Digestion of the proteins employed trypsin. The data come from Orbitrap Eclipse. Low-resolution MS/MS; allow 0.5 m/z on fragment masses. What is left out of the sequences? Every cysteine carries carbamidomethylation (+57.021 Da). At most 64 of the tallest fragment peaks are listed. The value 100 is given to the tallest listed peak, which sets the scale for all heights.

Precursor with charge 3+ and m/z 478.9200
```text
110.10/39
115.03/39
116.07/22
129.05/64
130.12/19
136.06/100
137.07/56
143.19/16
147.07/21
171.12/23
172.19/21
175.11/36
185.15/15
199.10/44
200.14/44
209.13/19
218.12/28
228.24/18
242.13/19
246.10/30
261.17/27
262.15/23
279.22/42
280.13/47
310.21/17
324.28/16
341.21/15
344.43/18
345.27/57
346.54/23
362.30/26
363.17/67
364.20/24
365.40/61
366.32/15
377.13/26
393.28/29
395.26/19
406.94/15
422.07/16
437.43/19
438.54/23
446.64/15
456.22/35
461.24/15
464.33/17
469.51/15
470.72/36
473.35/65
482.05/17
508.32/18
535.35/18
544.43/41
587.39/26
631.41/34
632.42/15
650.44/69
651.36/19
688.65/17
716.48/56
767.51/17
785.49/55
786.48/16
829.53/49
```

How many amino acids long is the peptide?
The peptide is 15 residues long.

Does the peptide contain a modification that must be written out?
No, there is none to report.

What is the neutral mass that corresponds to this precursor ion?
By the relation M = (m/z − 1.00728) × 3, M is 1433.738 Da.

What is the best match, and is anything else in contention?
1. AALAHADPGSAQVAR, 0.99

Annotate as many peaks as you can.
175.11 [y(1)], 246.10 [y(2)], 345.27 [y(3)], 473.35 [y(4)], 544.43 [y(5)], 631.41 [y(6)], 785.49 [y(8)], 393.28 [y(8)++], 143.19 [b(2)], 464.33 [b(5)], 535.35 [b(6)], 650.44 [b(7)], 482.05 [b(11)++], 767.51 [y(8)-H2O], 437.43 [b(10)-H2O++], 228.24 [a(3) or y(2)-H2O], 110.10 [immonium H], 632.42 [y(6) 13C], 651.36 [b(7) 13C]

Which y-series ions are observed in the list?
y1, y2, y3, y4, y5, y6 and y8.